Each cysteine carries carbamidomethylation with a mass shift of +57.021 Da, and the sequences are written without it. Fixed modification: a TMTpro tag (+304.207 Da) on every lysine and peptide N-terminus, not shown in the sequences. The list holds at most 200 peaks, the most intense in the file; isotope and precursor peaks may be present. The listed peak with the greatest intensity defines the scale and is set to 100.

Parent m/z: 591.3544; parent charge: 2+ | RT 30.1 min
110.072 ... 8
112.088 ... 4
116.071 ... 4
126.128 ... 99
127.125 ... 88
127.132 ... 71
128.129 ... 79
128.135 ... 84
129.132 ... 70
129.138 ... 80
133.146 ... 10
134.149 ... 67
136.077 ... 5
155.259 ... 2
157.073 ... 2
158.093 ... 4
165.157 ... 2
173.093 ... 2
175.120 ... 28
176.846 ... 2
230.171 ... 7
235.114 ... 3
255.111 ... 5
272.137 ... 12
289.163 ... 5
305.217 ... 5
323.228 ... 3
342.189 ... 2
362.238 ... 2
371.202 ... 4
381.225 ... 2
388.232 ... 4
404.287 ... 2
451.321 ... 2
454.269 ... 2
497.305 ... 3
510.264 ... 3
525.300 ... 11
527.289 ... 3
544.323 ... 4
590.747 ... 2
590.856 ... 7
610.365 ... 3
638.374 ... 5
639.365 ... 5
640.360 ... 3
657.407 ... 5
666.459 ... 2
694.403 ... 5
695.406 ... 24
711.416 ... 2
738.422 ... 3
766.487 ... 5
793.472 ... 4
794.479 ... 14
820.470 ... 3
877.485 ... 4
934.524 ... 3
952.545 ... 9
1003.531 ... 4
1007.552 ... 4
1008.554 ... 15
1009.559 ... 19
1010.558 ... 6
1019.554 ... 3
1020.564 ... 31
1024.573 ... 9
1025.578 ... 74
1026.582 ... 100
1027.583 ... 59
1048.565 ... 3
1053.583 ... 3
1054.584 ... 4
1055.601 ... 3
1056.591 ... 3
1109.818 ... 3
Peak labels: [(175.12, "y1 +R"), (289.16, "y2 +N"), (388.23, "y3 +V"), (544.32, "y5 +GV"), (657.41, "y6 +I"), (820.47, "y7 +Y"), (362.24, "b1 +G"), (525.30, "b2 +Y"), (695.41, "b4 +IG"), (794.48, "b5 +V"), (158.09, "y1-NH3"), (272.14, "y2-NH3"), (371.20, "y3-NH3"), (497.31, "a2"), (112.09, "Imm-R-NH3"), (136.08, "Imm-Y"), (305.22, "whole tag"), (126.13, "tag reporter"), (127.13, "tag reporter"), (127.13, "tag reporter"), (128.13, "tag reporter"), (128.14, "tag reporter"), (129.13, "tag reporter"), (129.14, "tag reporter"), (133.15, "tag reporter"), (134.15, "tag reporter")]
Rank 1: GYIGVVNR [high]
Mods: only the fixed ones
Elemental formula: C47[13C]7H89N13[15N]2O14
Calculated mass: 1180.6889 Da
Error: +4.5 ppm
Matched intensity: 63%
Bond coverage: 7 of 7

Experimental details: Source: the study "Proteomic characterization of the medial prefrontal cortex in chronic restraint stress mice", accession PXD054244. This one is from Mus musculus. Digestion protease: trypsin. What were the spectra measured on? Orbitrap Fusion Lumos.